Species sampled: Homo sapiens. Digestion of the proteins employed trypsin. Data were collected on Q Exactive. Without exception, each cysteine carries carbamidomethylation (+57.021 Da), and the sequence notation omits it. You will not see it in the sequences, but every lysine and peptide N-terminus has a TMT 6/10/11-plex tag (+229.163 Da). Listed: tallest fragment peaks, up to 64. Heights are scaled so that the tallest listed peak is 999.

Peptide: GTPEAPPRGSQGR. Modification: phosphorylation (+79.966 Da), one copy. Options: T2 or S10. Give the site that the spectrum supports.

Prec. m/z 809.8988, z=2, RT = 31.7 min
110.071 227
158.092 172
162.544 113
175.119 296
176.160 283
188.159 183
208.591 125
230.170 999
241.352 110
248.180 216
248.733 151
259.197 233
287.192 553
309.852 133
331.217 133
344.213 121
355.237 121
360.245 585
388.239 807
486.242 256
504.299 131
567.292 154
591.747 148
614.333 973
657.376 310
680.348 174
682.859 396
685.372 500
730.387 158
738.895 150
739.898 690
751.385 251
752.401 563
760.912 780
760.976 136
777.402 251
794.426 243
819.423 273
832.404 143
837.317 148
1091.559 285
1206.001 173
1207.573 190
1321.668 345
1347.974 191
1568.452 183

GTPEAPPRGS(ph)QGR, modified at S10. Take b2 at 388.239, b4 at 614.333 and b5 at 685.372: this evidence fits S10 and not T2.

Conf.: 99%
Assignments:
* 175.119 = y1
* 287.192 = b1
* 388.239 = b2
* 614.333 = b4
* 685.372 = b5
* 158.092 = y1-NH3
* 486.242 = y5-H3PO4
* 567.292 = y11-H3PO4^2
* 259.197 = a1
* 360.245 = a2
* 657.376 = a5
* 760.912 = parent-H3PO4^2
* 230.170 = intact tag